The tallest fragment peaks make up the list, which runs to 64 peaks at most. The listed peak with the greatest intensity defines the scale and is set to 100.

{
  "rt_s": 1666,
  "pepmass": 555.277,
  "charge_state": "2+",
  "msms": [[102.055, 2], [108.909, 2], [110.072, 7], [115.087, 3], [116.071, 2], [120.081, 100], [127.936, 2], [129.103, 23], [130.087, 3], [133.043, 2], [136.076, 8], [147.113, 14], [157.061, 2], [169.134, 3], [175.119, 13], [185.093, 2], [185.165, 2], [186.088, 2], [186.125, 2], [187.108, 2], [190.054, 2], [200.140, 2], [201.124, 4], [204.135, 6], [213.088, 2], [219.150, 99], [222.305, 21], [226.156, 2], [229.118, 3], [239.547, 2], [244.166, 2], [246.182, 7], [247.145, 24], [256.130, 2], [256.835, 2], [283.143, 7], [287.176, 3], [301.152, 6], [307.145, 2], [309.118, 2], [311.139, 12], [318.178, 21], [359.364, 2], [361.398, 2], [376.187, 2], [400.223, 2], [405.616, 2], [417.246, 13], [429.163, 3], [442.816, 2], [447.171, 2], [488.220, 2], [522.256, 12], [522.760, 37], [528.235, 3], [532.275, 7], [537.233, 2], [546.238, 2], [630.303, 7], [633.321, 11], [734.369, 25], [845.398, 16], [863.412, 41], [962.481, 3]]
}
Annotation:
120.081  immonium F
219.150  a2
863.412  y8
734.369  y7
247.145  b2
129.103  y1-H2O
318.178  y3
845.398  y8-H2O
147.113  y1
417.246  y4
633.321  y6
532.275  y5
204.135  y2
301.152  y3-NH3
201.124  VE-CO internal
130.087  y1-NH3
962.481  y9
229.118  VE internal
187.108  y2-NH3
102.055  immonium E
186.125  y2-H2O
447.171  ETTD internal
376.187  b3
400.223  y4-NH3
Best candidate: FVETTDVNGK (99%)
Formula: C48H76N12O18
Intensity explained: 69%
Protein: Cadherin-13 (CDH13, P55290)
Species: Homo sapiens
Precursor neutral mass: 1108.539 Da
Stretches of unproven order: none

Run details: Species: Homo sapiens. Sample conditions: material: bladder tissue; method: LC-MS/MS, Q Exactive HF. The peptide ions were fragmented by HCD.